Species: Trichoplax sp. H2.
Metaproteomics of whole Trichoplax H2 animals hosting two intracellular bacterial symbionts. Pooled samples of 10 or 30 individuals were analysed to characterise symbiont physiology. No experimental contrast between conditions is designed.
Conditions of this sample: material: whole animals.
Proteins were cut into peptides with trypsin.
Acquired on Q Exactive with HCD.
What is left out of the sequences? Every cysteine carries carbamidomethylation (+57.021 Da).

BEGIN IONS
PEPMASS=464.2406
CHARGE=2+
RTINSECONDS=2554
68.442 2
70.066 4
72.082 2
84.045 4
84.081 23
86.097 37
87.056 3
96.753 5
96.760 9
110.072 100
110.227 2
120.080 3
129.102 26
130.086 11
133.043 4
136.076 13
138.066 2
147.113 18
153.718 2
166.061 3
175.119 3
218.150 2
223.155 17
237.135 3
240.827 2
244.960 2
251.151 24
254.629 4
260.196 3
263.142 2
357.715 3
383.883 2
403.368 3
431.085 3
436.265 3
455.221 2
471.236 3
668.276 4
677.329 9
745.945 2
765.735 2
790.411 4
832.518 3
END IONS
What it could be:
1. HLEQCLK	98%
Mods: only the fixed ones; Mass error: +2.4 ppm; Explained intensity: 76%; Backbone bonds with an ion: 5 of 6; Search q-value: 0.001; Residues the ladder does not order: E3-Q4
Identified fragments: y1+ at 147.113, y2+ at 260.196, y5+ at 677.329, y6+ at 790.411, b2+ at 251.151, b4++ at 254.629, b5+ at 668.276, y1-H2O+ at 129.102, y1-NH3+ at 130.086, a2+ at 223.155, immonium E-H2O at 84.045, immonium K-NH3 at 84.081, immonium L/I at 86.097, immonium H at 110.072, immonium C(cam) at 133.043